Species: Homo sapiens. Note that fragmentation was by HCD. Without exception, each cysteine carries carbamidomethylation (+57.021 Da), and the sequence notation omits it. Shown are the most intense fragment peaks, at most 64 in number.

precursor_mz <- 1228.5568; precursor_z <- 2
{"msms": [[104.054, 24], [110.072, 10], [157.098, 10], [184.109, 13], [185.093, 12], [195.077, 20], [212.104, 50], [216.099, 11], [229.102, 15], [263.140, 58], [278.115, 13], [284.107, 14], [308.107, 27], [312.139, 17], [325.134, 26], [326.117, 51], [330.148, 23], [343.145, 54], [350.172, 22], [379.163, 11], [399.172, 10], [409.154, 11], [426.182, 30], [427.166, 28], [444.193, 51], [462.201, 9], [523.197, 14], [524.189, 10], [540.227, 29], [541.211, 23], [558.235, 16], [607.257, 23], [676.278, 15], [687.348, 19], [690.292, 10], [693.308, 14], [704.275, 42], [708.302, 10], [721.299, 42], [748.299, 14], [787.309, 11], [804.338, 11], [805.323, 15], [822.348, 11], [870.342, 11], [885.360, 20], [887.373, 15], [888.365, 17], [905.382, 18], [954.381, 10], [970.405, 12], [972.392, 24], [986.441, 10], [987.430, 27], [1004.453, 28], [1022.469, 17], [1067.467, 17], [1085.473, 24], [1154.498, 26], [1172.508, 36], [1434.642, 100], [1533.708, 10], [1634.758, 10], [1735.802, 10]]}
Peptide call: NPMTNYTTVPQEFMDHSISPF, 99%
Modifications: none
Precursor mass error: +6.8 ppm
Bond coverage: 11 of 20
Species: Homo sapiens
Residues whose order the peaks leave open: N1-P2, P10-D15, H16-I18, P20-F21
Fragment assignments:
ion	m/z
imm. M	104.054
imm. H	110.072
int. SP-CO	157.098
a2	184.109
int. SP	185.093
b2-NH3	195.077
b2	212.104
int. TN	216.099
int. PM	229.102
y2	263.140
int. NY	278.115
int. PMT-H2O	312.139
b3-H2O	325.134
b3-NH3	326.117
int. PMT	330.148
b3	343.145
y3	350.172
int. TNY	379.163
b4-H2O	426.182
b4-NH3	427.166
b4	444.193
b5-H2O	540.227
b5-NH3	541.211
b5	558.235
int. PMTNY	607.257
y6	687.348
a6	693.308
b6-NH3	704.275
int. PMTNYT	708.302
b6	721.299
int. PQEFMD	748.299
b7-H2O	804.338
b7-NH3	805.323
b7	822.348
b8-H2O	905.382
b9-H2O	1004.453
b9	1022.469
y12	1434.642
y13	1533.708
y14	1634.758
y15	1735.802